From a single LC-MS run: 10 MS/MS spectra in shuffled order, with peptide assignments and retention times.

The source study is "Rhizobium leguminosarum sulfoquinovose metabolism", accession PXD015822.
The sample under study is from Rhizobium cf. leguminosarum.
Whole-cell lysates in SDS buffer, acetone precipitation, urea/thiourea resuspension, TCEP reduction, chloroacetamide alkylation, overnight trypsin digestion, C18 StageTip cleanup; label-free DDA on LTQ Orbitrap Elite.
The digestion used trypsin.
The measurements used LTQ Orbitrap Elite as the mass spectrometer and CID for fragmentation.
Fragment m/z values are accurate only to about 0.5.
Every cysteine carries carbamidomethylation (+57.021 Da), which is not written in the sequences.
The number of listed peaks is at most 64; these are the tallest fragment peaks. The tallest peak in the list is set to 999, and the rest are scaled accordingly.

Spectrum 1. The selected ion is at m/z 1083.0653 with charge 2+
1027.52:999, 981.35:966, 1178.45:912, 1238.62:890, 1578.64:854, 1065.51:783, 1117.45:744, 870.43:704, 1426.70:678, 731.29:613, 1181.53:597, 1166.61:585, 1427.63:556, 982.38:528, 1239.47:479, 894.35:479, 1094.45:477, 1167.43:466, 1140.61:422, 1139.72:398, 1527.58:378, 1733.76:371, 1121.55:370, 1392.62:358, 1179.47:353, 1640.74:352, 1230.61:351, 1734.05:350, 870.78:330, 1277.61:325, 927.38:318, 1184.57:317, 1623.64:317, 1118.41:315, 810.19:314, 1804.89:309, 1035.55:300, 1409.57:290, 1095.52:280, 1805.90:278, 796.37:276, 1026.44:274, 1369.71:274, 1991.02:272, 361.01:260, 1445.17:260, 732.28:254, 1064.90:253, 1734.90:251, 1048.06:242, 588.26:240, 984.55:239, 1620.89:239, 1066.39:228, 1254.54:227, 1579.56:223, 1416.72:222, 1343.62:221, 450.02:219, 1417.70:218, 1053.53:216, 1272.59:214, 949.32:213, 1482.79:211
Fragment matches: {"361.01": "y(3)", "731.29": "y(7)", "894.35": "y(8)", "981.35": "y(9)", "1094.45": "y(10)", "1181.53": "y(11)", "1238.62": "y(12)", "1369.71": "y(13)", "1426.70": "y(14)", "1527.58": "y(15)", "1640.74": "y(16)", "796.37": "b(9)", "927.38": "b(10)", "984.55": "b(11)", "1184.57": "b(13)", "1620.89": "b(17)", "1733.76": "b(18)", "1804.89": "b(19)", "1991.02": "b(21)", "1409.57": "y(14)-NH3", "1053.53": "b(12)-H2O", "1166.61": "b(13)-H2O", "1416.72": "b(15)-H2O", "732.28": "y(7) M+1", "982.38": "y(9) M+1", "1095.52": "y(10) M+1", "1167.43": "b(13)-H2O M+1", "1239.47": "y(12) M+1", "1417.70": "b(15)-H2O M+1", "1427.63": "y(14) M+1", "1805.90": "b(19) M+1"}
Possible identities: {"AGLVAILTGMGSLSYGELAGER": 0.99}
Recorded at 112.3 min

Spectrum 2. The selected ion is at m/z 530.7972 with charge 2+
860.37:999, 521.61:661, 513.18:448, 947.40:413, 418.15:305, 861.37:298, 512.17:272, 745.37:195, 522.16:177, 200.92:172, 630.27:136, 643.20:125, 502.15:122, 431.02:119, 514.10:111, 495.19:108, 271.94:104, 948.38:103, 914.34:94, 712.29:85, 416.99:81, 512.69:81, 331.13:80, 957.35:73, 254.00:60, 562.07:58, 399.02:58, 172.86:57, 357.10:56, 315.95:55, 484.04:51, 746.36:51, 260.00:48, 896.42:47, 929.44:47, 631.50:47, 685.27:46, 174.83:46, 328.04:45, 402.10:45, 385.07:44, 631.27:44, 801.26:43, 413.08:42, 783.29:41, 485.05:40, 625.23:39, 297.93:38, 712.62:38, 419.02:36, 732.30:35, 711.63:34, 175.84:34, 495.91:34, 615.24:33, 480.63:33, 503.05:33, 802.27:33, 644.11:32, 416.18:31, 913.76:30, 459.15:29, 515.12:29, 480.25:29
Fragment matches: {"260.00": "y(2)", "331.13": "y(3)", "418.15": "y(4)", "630.27": "y(6)", "745.37": "y(7)", "860.37": "y(8)", "947.40": "y(9)", "200.92": "b(2)", "315.95": "b(3)", "431.02": "b(4)", "643.20": "b(6)", "801.26": "b(8)", "914.34": "b(9)", "929.44": "y(9)-H2O", "297.93": "b(3)-H2O", "413.08": "b(4)-H2O", "512.17": "b(5)-H2O", "625.23": "b(6)-H2O", "712.29": "b(7)-H2O", "783.29": "b(8)-H2O", "896.42": "b(9)-H2O", "502.15": "a(5)", "615.24": "a(6)", "521.61": "parent-H2O++", "419.02": "y(4) M+1", "631.27": "y(6) M+1", "644.11": "b(6) M+1", "746.36": "y(7) M+1", "861.37": "y(8) M+1", "948.38": "y(9) M+1"}
Possible identities: {"LSDDVISALK": 0.99}
Recorded at 58.4 min

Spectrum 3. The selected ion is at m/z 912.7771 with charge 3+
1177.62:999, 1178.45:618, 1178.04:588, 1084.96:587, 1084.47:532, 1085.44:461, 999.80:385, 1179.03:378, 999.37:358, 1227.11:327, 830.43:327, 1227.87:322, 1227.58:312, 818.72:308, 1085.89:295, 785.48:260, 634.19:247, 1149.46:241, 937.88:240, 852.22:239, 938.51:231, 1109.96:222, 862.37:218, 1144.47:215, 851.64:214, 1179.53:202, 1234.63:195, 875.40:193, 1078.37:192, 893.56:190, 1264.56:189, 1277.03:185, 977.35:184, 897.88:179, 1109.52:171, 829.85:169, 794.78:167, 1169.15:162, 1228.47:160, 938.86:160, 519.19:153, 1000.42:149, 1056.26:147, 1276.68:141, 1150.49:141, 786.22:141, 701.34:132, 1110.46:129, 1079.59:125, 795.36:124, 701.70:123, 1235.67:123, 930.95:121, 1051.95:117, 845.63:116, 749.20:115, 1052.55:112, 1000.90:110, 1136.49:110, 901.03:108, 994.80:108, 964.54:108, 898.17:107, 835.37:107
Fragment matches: {"519.19": "y(4)", "634.19": "y(5)", "749.20": "y(6)", "862.37": "y(7)", "977.35": "y(8)", "1078.37": "y(9)", "1149.46": "y(10)", "1264.56": "y(11)", "701.34": "y(12)++", "930.95": "y(16)++", "999.80": "y(17)++", "1056.26": "y(18)++", "1084.96": "y(19)++", "1177.62": "y(20)++", "1227.11": "y(21)++", "818.72": "y(21)+++", "1276.68": "y(22)++", "1234.63": "b(11)", "829.85": "b(15)++", "937.88": "b(17)++", "994.80": "b(18)++", "1051.95": "b(19)++", "1109.52": "b(20)++", "785.48": "b(14)-H2O++ or y(20)+++", "1150.49": "y(10) M+1", "1235.67": "b(11) M+1"}
Possible identities: {"LAVVWGLHCVVTHDATDLDDMVNR": 0.99}
Recorded at 84.0 min

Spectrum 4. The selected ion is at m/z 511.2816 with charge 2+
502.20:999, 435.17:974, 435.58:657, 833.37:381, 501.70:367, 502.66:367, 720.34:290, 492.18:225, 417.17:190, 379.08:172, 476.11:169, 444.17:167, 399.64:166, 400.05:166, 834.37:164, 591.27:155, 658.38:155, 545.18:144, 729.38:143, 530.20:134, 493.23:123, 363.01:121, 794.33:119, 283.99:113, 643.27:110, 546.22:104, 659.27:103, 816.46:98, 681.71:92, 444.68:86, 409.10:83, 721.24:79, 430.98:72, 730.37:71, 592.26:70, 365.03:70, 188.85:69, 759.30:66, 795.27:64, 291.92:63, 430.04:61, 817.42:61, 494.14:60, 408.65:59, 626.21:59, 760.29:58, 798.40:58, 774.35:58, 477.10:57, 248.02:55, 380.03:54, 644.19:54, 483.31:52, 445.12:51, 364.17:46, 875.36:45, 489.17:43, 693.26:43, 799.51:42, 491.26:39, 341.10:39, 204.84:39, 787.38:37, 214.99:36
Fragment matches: {"248.02": "y(2)", "379.08": "y(3)", "492.18": "y(4)", "591.27": "y(5)", "720.34": "y(6)", "833.37": "y(7)", "417.17": "y(7)++", "430.98": "b(4)", "530.20": "b(5)", "643.27": "b(6)", "774.35": "b(7)", "875.36": "b(8)", "283.99": "b(3)-H2O", "502.20": "parent-H2O++", "380.03": "y(3) M+1", "592.26": "y(5) M+1", "644.19": "b(6) M+1", "721.24": "y(6) M+1", "834.37": "y(7) M+1"}
Possible identities: {"STLEVIMTK": 0.99}
Recorded at 48.4 min

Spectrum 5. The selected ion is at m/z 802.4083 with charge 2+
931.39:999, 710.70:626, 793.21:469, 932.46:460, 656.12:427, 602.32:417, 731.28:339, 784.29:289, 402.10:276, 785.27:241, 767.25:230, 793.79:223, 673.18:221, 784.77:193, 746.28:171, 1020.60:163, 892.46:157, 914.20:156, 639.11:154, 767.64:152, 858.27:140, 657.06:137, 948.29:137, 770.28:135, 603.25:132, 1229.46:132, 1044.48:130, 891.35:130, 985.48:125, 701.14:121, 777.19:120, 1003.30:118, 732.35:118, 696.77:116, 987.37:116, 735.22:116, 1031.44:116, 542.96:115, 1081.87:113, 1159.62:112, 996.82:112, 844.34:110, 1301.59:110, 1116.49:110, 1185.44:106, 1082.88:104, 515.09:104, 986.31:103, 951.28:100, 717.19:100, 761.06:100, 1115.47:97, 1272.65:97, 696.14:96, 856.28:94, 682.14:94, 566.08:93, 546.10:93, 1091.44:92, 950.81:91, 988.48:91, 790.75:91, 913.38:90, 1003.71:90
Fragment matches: {"402.10": "y(3)", "515.09": "y(4)", "602.32": "y(5)", "731.28": "y(6)", "844.34": "y(7)", "931.39": "y(8)", "1044.48": "y(9)", "1272.65": "y(11)", "673.18": "b(6)", "1301.59": "b(12)", "913.38": "y(8)-H2O", "656.12": "b(6)-NH3", "856.28": "b(8)-NH3", "1185.44": "b(11)-NH3", "793.21": "parent-H2O++", "603.25": "y(5) M+1", "657.06": "b(6)-NH3 M+1", "732.35": "y(6) M+1", "932.46": "y(8) M+1"}
Possible identities: {"MAENNISLESIVQR": 0.99}
Recorded at 68.2 min

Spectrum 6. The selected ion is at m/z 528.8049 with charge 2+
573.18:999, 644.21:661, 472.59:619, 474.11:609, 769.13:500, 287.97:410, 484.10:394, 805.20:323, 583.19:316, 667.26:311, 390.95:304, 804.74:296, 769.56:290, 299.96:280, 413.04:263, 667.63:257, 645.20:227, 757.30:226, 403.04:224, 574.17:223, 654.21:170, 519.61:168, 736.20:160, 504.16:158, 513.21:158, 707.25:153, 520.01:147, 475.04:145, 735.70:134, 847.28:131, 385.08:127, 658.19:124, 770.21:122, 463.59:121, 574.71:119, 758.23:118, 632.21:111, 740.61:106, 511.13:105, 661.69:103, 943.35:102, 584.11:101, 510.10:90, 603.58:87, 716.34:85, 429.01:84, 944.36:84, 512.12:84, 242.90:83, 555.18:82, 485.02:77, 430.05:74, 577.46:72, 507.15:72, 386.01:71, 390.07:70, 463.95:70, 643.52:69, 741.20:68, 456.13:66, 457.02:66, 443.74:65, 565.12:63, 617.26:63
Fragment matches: {"287.97": "y(2)", "403.04": "y(3)", "474.11": "y(4)", "573.18": "y(5)", "644.21": "y(6)", "757.30": "y(7)", "443.74": "y(8)++", "943.35": "y(9)", "472.59": "y(9)++", "299.96": "b(3)", "413.04": "b(4)", "484.10": "b(5)", "583.19": "b(6)", "654.21": "b(7)", "769.13": "b(8)", "457.02": "y(4)-NH3", "565.12": "b(6)-H2O", "741.20": "a(8)", "385.08": "a(4) or y(3)-H2O", "555.18": "y(5)-H2O or a(6)", "519.61": "parent-H2O++", "475.04": "y(4) M+1", "485.02": "b(5) M+1", "574.17": "y(5) M+1", "584.11": "b(6) M+1", "645.20": "y(6) M+1", "758.23": "y(7) M+1"}
Possible identities: {"LGELAVADLR": 0.99}
Recorded at 60.0 min

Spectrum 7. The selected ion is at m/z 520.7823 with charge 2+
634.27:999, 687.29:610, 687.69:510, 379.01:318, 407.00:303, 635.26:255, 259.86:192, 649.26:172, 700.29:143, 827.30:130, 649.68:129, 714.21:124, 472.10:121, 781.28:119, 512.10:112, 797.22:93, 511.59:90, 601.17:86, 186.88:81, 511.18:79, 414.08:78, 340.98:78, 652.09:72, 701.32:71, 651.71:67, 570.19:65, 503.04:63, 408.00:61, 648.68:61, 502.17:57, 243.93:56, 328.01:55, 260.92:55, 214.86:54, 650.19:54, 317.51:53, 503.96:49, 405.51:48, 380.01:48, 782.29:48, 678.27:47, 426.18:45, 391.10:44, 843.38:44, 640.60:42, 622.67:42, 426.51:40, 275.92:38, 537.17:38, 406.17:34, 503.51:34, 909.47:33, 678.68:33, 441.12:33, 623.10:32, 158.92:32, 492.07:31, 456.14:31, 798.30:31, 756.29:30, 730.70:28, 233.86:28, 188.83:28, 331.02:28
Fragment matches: {"243.93": "y(2)", "537.17": "y(5)", "634.27": "y(6)", "317.51": "y(6)++", "781.28": "y(7)", "391.10": "y(7)++", "188.83": "b(2)", "259.86": "b(3)", "407.00": "b(4)", "601.17": "b(6)", "797.22": "b(8)", "379.01": "a(4)", "511.59": "parent-H2O++", "408.00": "b(4) M+1", "635.26": "y(6) M+1", "782.29": "y(7) M+1", "798.30": "b(8) M+1"}
Possible identities: {"MGAFPPPVPK": 0.99}
Recorded at 48.0 min

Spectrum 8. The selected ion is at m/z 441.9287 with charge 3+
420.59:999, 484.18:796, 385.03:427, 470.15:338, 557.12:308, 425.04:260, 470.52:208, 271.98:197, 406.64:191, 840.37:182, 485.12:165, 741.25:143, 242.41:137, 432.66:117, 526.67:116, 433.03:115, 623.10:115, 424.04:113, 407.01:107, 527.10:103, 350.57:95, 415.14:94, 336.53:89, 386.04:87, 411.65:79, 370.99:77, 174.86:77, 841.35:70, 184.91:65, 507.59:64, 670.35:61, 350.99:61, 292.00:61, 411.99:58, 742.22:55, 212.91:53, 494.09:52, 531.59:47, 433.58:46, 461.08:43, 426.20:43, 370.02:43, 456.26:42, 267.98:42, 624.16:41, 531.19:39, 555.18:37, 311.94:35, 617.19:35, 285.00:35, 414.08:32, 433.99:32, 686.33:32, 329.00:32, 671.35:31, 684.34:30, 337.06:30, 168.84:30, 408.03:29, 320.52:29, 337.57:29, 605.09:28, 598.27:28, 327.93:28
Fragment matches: {"271.98": "y(2)", "484.18": "y(4)", "555.18": "b(5)", "684.34": "b(6)", "741.25": "b(7)", "840.37": "b(8)", "420.59": "b(8)++", "470.15": "b(9)++", "526.67": "b(10)++", "385.03": "y(7)++ or y(3)", "485.12": "y(4) M+1", "742.22": "b(7) M+1", "841.35": "b(8) M+1"}
Possible identities: {"RLGIDEGVVLPR": 0.99}
Recorded at 53.5 min

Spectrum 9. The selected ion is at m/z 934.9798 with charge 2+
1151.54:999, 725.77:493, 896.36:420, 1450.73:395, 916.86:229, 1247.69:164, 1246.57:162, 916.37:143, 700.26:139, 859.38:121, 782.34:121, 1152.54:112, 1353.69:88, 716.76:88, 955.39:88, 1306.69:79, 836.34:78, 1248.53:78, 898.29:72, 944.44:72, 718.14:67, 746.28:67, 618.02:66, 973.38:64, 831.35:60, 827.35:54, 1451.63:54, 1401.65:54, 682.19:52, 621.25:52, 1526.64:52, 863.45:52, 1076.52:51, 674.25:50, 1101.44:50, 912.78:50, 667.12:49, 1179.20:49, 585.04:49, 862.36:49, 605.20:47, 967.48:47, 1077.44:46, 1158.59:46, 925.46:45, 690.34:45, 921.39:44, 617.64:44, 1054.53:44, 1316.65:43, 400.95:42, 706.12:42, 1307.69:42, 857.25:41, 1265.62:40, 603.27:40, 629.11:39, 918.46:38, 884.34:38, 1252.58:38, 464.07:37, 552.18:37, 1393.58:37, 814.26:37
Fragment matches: {"603.27": "y(5)", "896.36": "y(8)", "967.48": "y(9)", "1054.53": "y(10)", "1151.54": "y(11)", "1252.58": "y(12)", "1353.69": "y(13)", "1450.73": "y(14)", "725.77": "y(14)++", "718.14": "b(7)", "973.38": "b(10)", "1526.64": "b(15)", "716.76": "y(14)-H2O++", "700.26": "b(7)-H2O", "884.34": "b(9)-H2O", "955.39": "b(10)-H2O", "690.34": "a(7)", "782.34": "y(7)-NH3 or y(15)++", "1152.54": "y(11) M+1", "1451.63": "y(14) M+1"}
Possible identities: {"FASLPTTPSAPPVMEPAR": 0.99}
Recorded at 71.6 min

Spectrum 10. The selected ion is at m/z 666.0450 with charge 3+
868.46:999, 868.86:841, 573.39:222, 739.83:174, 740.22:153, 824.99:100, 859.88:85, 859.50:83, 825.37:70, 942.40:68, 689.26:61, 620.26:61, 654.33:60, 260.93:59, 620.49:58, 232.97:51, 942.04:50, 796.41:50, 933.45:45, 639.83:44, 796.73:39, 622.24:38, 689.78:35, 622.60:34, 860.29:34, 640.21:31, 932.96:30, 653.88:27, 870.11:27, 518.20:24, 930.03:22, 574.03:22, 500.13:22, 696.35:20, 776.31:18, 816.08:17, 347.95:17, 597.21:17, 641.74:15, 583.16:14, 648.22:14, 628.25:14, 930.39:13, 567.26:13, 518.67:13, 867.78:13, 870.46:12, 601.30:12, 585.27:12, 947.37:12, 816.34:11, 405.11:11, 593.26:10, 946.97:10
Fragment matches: {"639.83": "y(11)++", "739.83": "y(13)++", "796.41": "y(14)++", "824.99": "y(15)++", "942.04": "y(17)++", "518.20": "b(5)", "573.39": "y(16)-H2O+++", "859.50": "b(16)-H2O++ or y(16)-H2O++", "868.46": "y(16)++ or b(16)++"}
Possible identities: {"LFSGLTVLENLLVAQHNK": 0.99}
Recorded at 107.8 min